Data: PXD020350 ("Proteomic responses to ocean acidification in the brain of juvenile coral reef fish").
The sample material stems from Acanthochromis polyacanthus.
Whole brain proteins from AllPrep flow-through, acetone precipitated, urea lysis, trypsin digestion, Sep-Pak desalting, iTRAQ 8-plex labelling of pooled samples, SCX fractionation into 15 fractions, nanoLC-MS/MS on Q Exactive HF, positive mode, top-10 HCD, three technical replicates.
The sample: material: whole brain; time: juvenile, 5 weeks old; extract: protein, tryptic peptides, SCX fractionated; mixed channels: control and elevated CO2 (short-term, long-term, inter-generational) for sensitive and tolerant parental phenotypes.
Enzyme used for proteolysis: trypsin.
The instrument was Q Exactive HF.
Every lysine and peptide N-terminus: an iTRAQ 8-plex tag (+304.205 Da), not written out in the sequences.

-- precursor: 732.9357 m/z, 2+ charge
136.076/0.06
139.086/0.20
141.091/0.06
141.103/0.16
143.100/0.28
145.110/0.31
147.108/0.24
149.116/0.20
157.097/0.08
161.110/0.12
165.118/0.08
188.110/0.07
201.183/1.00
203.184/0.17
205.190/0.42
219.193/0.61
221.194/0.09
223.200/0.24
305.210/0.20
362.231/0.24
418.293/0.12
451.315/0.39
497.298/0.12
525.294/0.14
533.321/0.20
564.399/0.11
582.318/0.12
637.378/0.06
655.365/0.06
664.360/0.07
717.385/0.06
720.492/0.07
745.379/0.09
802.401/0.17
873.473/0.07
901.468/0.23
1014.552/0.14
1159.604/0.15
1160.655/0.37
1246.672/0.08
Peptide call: GYGYGVLK
Match probability: 99%
Modified residues: only the fixed ones
Molecular formula: C55[13C]14H109N15[15N]2O17
Calculated monoisotopic mass: 1463.8598 Da
Mass error: -2.0 ppm
Explained intensity: 29%
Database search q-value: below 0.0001
Observed mass: 1463.857 Da
Residues the ladder does not order: none
Annotation:
136.076/0.06 = immonium Y
139.086/0.20 = ?
141.091/0.06 = ?
141.103/0.16 = ?
143.100/0.28 = ?
145.110/0.31 = ?
147.108/0.24 = ?
149.116/0.20 = ?
157.097/0.08 = ?
161.110/0.12 = ?
165.118/0.08 = ?
188.110/0.07 = ?
201.183/1.00 = ?
203.184/0.17 = ?
205.190/0.42 = ?
219.193/0.61 = ?
221.194/0.09 = ?
223.200/0.24 = ?
305.210/0.20 = intact tag
362.231/0.24 = b(1)
418.293/0.12 = ?
451.315/0.39 = y(1)
497.298/0.12 = a(2)
525.294/0.14 = b(2)
533.321/0.20 = ?
564.399/0.11 = y(2)
582.318/0.12 = b(3)
637.378/0.06 = ?
655.365/0.06 = ?
664.360/0.07 = ?
717.385/0.06 = a(4)
720.492/0.07 = y(4)
745.379/0.09 = b(4)
802.401/0.17 = b(5)
873.473/0.07 = a(6)
901.468/0.23 = b(6)
1014.552/0.14 = b(7)
1159.604/0.15 = ?
1160.655/0.37 = ?
1246.672/0.08 = ?